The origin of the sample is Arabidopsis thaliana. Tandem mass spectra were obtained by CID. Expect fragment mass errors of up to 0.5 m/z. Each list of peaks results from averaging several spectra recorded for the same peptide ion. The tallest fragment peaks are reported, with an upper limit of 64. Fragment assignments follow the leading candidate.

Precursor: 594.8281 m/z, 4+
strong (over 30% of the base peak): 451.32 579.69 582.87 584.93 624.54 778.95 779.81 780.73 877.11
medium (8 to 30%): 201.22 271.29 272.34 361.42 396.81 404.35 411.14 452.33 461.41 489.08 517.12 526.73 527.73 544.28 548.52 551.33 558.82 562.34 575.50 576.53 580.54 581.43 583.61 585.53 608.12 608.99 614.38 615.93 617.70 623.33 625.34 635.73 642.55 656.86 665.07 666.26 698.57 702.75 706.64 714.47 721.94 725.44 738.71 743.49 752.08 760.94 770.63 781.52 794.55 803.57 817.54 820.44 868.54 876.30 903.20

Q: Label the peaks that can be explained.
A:
- y1 +K(+304.21), 451.32
- y3 +YE, 743.49
- y10 2+, 721.94
- y11 2+ +N, 778.95
- y13 2+ +PV, 877.11
- b1 +(+304.21)-V, 404.35
- b2 +G, 461.41
- b3 +Y, 624.54
- b12 2+, 760.94
- b13 2+ +L, 817.54
- b11 2+ or y3-H2O, 725.44
- y1 M+1, 452.33
- b3 M+1, 625.34

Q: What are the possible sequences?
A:
1. (+304.21)-VGYPVNTDALDALYEK(+304.21), 99%

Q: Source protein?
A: Dihydrolipoyllysine-residue acetyltransferase component 4 of pyruvate dehydrogenase complex, chloroplastic (LTA2, Q9SQI8), residues 286 to 301.

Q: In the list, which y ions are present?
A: y1, y3, y10, y11 and y13.